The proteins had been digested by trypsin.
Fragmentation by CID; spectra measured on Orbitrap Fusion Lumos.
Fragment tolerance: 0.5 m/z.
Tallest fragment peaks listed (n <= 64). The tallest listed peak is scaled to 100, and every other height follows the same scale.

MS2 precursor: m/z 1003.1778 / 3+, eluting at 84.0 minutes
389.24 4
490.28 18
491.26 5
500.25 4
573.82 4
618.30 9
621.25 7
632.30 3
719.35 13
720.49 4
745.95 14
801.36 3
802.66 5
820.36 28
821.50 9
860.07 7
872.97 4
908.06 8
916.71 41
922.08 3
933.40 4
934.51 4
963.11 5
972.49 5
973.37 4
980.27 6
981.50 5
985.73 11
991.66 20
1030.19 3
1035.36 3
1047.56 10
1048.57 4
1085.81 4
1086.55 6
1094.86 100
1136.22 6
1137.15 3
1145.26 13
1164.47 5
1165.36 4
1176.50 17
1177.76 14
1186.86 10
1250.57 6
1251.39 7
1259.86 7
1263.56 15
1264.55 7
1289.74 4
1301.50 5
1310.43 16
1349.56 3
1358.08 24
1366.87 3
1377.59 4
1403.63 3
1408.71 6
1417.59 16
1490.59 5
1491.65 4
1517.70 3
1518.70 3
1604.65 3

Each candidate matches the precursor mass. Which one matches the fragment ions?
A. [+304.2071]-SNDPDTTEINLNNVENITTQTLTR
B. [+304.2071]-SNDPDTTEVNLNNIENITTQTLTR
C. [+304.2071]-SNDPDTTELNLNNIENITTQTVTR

Option B, [+304.2071]-SNDPDTTEVNLNNIENITTQTLTR. Number of matched b and y ions: 15 for A, 23 for B and 7 for C.

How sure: high
Explained peaks: 389.24 -> y3, 490.28 -> y4, 491.26 -> y4 isotope, 618.30 -> y5, 621.25 -> b3, 719.35 -> y6, 720.49 -> y6 isotope, 745.95 -> b11++, 820.36 -> y7, 821.50 -> y7 isotope, 860.07 -> b13++, 872.97 -> y15++, 916.71 -> b14++, 933.40 -> y8, 934.51 -> b6, 1035.36 -> b7, 1047.56 -> y9, 1048.57 -> y9 isotope, 1094.86 -> b17++, 1145.26 -> b18++, 1164.47 -> b8, 1165.36 -> b8 isotope, 1176.50 -> y10, 1250.57 -> b20-H2O++, 1263.56 -> b9, 1264.55 -> b9 isotope, 1289.74 -> y11, 1310.43 -> b21++, 1349.56 -> a10, 1358.08 -> b22-H2O++ or b22-NH3++, 1366.87 -> b22++, 1377.59 -> b10, 1403.63 -> y12, 1417.59 -> b23++, 1490.59 -> b11, 1491.65 -> b11 isotope, 1517.70 -> y13, 1518.70 -> y13 isotope, 1604.65 -> b12